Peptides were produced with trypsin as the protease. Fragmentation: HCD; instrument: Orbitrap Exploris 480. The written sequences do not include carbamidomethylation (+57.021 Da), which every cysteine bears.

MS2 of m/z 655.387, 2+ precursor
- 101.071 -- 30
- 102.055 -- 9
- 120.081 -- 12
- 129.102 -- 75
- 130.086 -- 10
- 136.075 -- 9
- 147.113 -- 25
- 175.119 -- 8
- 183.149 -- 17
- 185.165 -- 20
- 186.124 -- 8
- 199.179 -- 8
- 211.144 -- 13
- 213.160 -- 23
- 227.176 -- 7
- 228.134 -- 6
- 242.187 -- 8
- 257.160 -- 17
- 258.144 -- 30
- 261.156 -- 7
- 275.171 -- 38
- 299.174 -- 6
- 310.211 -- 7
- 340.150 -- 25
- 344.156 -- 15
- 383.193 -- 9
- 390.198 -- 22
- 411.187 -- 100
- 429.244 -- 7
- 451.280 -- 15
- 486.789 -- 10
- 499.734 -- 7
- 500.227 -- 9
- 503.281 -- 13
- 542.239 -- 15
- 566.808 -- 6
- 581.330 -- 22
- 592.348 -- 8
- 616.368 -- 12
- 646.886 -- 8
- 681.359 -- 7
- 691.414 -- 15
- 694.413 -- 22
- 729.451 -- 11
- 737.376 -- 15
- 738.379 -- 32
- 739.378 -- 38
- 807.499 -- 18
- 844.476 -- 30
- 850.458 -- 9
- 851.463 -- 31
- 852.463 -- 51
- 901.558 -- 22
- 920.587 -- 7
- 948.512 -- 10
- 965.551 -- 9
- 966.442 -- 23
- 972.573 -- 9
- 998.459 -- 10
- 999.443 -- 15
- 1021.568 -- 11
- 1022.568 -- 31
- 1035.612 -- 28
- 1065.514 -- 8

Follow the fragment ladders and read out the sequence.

In neutral form, the 2+ precursor at m/z 655.387 has a mass of 1308.759 Da.

The y-ion series, read from the C-terminus, with a start of 19.018 (water plus a proton):
y1 147.113: +128.095 = K
y2 275.171: +128.058 = Q
y3 390.198: +115.027 = D
y4 503.281: +113.083 = L/I
y5 616.368: +113.087 = L/I
y6 729.451: +113.083 = L/I
y7 844.476: +115.025 = D
y8 972.573: +128.097 = K
Mass difference, last y ion to MH+: 337.19 = residues not identified by this step

From a start of one proton (1.007), the b ions read from the N-terminal end:
b 581.330: +580.323 = residues not identified by this step
b 694.413: +113.083 = L/I
b 807.499: +113.086 = L/I
b 920.587: +113.088 = L/I
b 1035.612: +115.025 = D
From the final b ion to the full peptide (MH+, water subtracted): 256.14 = a mass that would fit K + Q

Result: [gap 337.19]KDLLLDQK, incomplete where a mass is shown. L is written for L/I.

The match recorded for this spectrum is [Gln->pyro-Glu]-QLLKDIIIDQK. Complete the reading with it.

The gap of 337.19 is [Gln->pyro-Glu]-QLL, calculated 337.200.
The peptide's calculated mass is 1308.765 Da.

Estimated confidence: 99%
Assigned peaks: 147.11 (y1) | 275.17 (y2) | 390.20 (y3) | 503.28 (y4) | 616.37 (y5) | 729.45 (y6) | 844.48 (y7) | 972.57 (y8) | 486.79 (y8++) | 581.33 (b5) | 694.41 (b6) | 807.50 (b7) | 920.59 (b8) | 1035.61 (b9) | 129.10 (y1-H2O) | 130.09 (y1-NH3) | 257.16 (y2-H2O) | 258.14 (y2-NH3) | 310.21 (a3) | 101.07 (immonium Q)
Likely interfering peptide: EAINHAMAAGVPIVFAINK (3+), giving 261.16 (y2) | 592.35 (y5) | 691.41 (y6) | 966.44 (b10) | 1065.51 (b11)